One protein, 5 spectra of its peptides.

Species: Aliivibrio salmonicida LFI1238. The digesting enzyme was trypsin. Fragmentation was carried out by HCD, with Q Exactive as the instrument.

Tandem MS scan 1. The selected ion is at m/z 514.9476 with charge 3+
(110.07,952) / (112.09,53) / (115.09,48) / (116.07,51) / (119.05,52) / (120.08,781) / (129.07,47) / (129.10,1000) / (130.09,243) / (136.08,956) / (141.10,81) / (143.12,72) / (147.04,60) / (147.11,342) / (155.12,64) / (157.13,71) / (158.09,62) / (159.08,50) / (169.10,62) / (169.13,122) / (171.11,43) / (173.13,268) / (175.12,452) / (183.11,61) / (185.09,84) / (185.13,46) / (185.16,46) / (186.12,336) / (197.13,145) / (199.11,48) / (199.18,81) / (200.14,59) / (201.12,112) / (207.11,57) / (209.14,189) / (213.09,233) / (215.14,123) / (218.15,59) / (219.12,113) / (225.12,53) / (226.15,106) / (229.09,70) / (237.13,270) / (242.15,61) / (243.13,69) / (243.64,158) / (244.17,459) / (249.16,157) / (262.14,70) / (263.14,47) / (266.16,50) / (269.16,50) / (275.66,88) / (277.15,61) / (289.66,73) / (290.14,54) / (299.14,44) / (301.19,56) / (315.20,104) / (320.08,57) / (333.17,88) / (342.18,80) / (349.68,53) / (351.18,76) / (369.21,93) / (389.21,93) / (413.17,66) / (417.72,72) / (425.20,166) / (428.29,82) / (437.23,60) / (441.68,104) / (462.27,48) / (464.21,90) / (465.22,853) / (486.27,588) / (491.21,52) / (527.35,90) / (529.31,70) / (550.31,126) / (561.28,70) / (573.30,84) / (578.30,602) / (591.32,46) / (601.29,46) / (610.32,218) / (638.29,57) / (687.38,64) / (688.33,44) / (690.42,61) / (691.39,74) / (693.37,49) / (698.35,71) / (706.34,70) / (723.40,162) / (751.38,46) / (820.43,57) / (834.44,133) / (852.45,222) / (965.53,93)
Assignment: HVNNLIELGKYDK (confidence 99%)
Ions assigned:
- 110.07: imm. H
- 129.10: y1-H2O
- 130.09: y1-NH3
- 136.08: imm. Y
- 147.11: y1
- 209.14: a2
- 237.13: b2
- 262.14: y2
- 277.15: y4²⁺
- 289.66: b5²⁺
- 333.17: b3-H2O
- 342.18: internal NNL
- 351.18: b3
- 417.72: y7-H2O²⁺
- 425.20: y3
- 437.23: a4
- 462.27: internal LGKY
- 464.21: internal GKYD
- 465.22: b4
- 550.31: a5
- 561.28: b5-NH3
- 578.30: b5
- 610.32: y5
- 691.39: b6
- 723.40: y6
- 820.43: b7
- 834.44: y7-H2O
- 852.45: y7
- 965.53: y8

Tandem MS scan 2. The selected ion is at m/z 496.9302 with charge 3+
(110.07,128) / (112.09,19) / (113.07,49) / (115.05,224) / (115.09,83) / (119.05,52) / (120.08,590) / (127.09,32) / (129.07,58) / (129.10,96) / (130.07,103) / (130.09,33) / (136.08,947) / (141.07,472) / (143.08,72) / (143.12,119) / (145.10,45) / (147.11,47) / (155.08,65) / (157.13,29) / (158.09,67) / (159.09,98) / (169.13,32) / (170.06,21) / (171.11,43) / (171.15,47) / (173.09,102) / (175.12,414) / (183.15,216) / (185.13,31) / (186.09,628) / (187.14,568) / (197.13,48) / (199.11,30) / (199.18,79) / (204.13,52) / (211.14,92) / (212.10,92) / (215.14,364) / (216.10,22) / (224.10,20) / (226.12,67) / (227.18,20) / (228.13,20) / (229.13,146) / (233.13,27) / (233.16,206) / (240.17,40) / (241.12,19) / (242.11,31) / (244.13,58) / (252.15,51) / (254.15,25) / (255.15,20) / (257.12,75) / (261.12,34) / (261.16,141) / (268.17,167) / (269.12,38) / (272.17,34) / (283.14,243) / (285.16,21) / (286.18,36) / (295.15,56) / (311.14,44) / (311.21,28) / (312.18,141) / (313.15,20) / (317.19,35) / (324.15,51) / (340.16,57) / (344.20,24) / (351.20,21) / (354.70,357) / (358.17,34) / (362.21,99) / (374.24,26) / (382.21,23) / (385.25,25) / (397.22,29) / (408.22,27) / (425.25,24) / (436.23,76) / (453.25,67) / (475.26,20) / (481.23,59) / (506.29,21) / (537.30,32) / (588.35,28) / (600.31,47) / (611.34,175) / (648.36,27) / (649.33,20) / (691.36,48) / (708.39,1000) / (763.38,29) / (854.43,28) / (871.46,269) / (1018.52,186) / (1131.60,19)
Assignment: GGAATLFYPIWHR (confidence 99%)
Ions assigned:
- 110.07: imm. H
- 112.09: imm. R-NH3
- 115.05: b2
- 115.09: internal AA-CO
- 120.08: imm. F
- 129.07: internal GA
- 136.08: imm. Y
- 143.08: internal AA
- 145.10: internal AT-CO
- 155.08: internal AT-H2O
- 158.09: a3
- 159.09: imm. W
- 173.09: internal AT
- 175.12: y1
- 183.15: internal PI-CO
- 186.09: b3
- 187.14: internal TL-CO
- 197.13: internal TL-H2O
- 211.14: internal PI
- 215.14: internal TL
- 226.12: internal AAT-H2O
- 229.13: a4
- 233.13: internal YP-CO
- 233.16: internal LF-CO
- 241.12: y3-NH3²⁺
- 244.13: internal AAT
- 257.12: b4
- 261.12: internal YP
- 261.16: internal LF
- 268.17: internal ATL-H2O
- 283.14: internal FY-CO
- 286.18: internal ATL
- 295.15: y2-NH3
- 311.14: internal FY
- 312.18: y2
- 324.15: internal WH
- 340.16: b5-H2O
- 344.20: internal TLF-H2O
- 354.70: y5²⁺
- 358.17: b5
- 362.21: internal TLF
- 397.22: internal PIW
- 436.23: y6²⁺
- 453.25: b6-H2O
- 481.23: y3-NH3
- 600.31: b7-H2O
- 611.34: y4
- 691.36: y5-NH3
- 708.39: y5
- 763.38: b8-H2O
- 854.43: y6-NH3
- 871.46: y6
- 1018.52: y7
- 1131.60: y8

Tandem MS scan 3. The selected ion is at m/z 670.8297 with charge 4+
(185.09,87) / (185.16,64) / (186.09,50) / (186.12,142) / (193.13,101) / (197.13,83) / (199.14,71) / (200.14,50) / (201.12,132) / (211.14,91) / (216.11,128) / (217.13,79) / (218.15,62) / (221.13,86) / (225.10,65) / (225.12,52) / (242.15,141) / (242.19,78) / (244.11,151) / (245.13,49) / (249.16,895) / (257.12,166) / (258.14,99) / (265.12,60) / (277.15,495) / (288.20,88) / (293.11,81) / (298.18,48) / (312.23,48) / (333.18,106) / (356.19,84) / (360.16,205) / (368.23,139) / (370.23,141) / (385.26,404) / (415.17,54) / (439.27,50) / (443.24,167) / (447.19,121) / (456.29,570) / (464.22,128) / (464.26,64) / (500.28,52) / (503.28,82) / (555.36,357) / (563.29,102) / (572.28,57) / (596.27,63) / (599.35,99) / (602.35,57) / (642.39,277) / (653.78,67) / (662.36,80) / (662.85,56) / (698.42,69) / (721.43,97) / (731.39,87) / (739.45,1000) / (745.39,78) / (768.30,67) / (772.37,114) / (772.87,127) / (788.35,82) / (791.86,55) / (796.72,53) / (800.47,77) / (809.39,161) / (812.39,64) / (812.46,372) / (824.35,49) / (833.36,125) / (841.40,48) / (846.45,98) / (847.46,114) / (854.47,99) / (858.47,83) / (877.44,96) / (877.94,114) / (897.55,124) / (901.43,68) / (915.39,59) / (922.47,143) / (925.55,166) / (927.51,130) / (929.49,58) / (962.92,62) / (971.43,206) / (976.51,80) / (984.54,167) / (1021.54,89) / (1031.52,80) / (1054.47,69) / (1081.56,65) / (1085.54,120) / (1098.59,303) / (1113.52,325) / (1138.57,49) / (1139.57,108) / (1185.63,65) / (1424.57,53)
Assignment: IYIQNVDHC(cam)NTHSPFDPSVAPIR (confidence 99%)
Ions assigned:
- 185.09: internal SP
- 193.13: y3²⁺
- 211.14: internal PI
- 217.13: internal PF-CO
- 225.10: internal HS
- 242.15: internal IQ
- 245.13: internal PF
- 249.16: a2
- 258.14: internal SVA
- 277.15: b2
- 288.20: y2
- 356.19: internal IQN
- 360.16: internal PFD
- 368.23: y3-NH3
- 370.23: y7²⁺
- 385.26: y3
- 439.27: y4-NH3
- 447.19: internal SPFD
- 456.29: y4
- 500.28: b4-H2O
- 555.36: y5
- 642.39: y6
- 721.43: y7-H2O
- 739.45: y7
- 791.86: b13²⁺
- 854.47: y8
- 962.92: b16-NH3²⁺
- 971.43: b16²⁺
- 1054.47: b18-H2O²⁺
- 1098.59: y10
- 1185.63: y11

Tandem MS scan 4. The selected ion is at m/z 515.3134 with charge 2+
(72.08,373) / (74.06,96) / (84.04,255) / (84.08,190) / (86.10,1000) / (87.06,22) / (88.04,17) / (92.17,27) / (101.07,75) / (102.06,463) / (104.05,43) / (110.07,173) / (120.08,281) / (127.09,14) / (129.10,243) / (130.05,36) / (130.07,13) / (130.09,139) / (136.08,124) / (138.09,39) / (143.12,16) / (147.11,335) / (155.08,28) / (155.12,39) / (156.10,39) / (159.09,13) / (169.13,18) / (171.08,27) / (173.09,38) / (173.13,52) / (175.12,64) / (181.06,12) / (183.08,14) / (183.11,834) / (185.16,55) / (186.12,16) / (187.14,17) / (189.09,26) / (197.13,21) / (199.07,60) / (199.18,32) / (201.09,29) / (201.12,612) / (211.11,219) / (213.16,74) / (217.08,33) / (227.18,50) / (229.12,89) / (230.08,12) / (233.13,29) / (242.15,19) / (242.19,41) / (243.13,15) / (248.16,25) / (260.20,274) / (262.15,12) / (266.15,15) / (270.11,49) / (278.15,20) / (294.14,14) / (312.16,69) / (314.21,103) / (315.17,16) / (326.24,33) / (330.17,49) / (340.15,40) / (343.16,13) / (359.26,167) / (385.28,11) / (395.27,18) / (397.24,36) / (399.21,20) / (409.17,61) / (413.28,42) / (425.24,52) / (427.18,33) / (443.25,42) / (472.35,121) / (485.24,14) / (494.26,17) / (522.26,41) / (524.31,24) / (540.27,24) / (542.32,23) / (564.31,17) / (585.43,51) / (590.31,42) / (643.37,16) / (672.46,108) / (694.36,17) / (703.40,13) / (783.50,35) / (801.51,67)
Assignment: EVESLLVLK (confidence 99%)
Ions assigned:
- 72.08: imm. V
- 84.04: imm. E-H2O
- 84.08: imm. K-NH3
- 86.10: imm. L/I
- 102.06: a1
- 129.10: y1-H2O
- 130.09: y1-NH3
- 147.11: y1
- 185.16: internal LV-CO
- 189.09: internal ES-CO
- 199.07: internal ES-H2O
- 199.18: internal LL-CO
- 201.12: a2
- 211.11: b2-H2O
- 213.16: internal LV
- 217.08: internal ES
- 227.18: internal LL
- 229.12: b2
- 242.19: y2-H2O
- 260.20: y2
- 314.21: internal SLL
- 326.24: internal LLV
- 330.17: a3
- 340.15: b3-H2O
- 359.26: y3
- 413.28: internal SLLV
- 427.18: b4-H2O
- 443.25: internal ESLL
- 472.35: y4
- 540.27: b5-H2O
- 585.43: y5
- 672.46: y6
- 783.50: y7-H2O
- 801.51: y7

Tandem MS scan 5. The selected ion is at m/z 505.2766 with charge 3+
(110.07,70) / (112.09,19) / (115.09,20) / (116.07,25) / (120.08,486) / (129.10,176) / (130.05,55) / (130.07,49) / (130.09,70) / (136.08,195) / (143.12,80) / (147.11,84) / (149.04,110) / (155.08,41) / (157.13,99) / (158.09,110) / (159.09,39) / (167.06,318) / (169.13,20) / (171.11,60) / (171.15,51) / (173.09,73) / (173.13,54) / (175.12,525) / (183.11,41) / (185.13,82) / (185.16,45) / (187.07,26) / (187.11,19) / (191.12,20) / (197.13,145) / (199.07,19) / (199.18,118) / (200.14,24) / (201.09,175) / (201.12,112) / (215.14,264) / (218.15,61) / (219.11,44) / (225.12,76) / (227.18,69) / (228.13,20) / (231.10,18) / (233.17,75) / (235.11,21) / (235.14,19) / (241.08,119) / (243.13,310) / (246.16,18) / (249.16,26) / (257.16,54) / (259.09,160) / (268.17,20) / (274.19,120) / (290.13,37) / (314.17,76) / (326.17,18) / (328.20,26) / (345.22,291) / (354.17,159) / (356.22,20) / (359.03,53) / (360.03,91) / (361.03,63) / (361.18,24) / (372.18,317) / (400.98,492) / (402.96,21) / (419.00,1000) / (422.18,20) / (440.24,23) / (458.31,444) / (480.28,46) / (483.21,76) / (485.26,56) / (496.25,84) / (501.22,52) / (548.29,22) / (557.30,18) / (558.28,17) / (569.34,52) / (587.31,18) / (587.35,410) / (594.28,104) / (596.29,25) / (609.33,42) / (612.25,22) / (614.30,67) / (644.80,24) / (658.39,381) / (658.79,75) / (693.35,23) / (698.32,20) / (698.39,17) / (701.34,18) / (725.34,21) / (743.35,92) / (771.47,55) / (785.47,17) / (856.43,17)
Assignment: LEELEELAELAVR (confidence 99%)
Ions assigned:
- 112.09: imm. R-NH3
- 158.09: y1-NH3
- 175.12: y1
- 215.14: a2
- 225.12: b2-H2O
- 243.13: b2
- 257.16: y2-NH3
- 274.19: y2
- 314.17: internal ELA
- 328.20: y3-NH3
- 345.22: y3
- 354.17: b3-H2O
- 372.18: b3
- 458.31: y4
- 485.26: b4
- 501.22: internal EELE
- 569.34: y5-H2O
- 587.35: y5
- 596.29: b5-H2O
- 614.30: b5
- 658.39: y6
- 725.34: b6-H2O
- 743.35: b6
- 771.47: y7
- 856.43: b7

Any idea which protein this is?
Ribonucleoside-diphosphate reductase (nrdA, B6EN43).

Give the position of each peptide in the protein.
HVNNLIELGKYDK (105-117), GGAATLFYPIWHR (299-311), EVESLLVLK (312-320), IYIQNVDHCNTHSPFDPSVAPIR (412-434), LEELEELAELAVR (475-487).

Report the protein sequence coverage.
Of 758 residues, they cover 71 (9%).